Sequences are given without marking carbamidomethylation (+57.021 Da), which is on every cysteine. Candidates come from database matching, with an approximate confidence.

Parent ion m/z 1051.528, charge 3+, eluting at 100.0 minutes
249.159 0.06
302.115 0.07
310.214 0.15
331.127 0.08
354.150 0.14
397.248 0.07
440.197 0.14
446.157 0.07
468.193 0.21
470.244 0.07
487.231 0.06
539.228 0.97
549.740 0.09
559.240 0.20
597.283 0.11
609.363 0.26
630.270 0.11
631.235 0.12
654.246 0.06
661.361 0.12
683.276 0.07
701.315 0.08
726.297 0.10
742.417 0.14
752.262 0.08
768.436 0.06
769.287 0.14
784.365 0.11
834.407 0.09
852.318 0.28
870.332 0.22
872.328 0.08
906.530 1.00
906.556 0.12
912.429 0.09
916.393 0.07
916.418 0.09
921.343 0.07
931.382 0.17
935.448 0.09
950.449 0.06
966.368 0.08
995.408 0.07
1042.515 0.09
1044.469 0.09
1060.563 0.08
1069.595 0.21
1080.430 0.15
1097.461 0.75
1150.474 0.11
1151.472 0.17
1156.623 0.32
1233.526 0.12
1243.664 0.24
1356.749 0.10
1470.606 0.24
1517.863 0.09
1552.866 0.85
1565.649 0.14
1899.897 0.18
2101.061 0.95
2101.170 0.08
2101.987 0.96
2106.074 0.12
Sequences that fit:
#1 CPVNANDVNTAVMTLPVLSSYPSLSLYVK (0.90)
Mods: only the fixed ones
Elemental formula: C140H226N34O44S2
Calculated mass: 3151.5934 Da
Intensity explained: 26%
Bond coverage: 7 of 28
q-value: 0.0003
Identified fragments: y5 = 609.36 | y8 = 906.53 | y9 = 1069.60 | y10 = 1156.62 | y11 = 1243.66 | y12 = 1356.75 | y14 = 1552.87 | internal-LPV = 310.21 | internal-PVLS = 397.25 | internal-PSLSLY = 661.36

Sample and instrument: The specimen is from Adineta vaga. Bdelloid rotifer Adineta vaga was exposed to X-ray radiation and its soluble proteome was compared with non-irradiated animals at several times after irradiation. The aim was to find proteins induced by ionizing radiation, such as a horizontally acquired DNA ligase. Experimental condition: material: whole animal soluble protein extract. Digest: trypsin. Analysis was carried out on timsTOF Pro.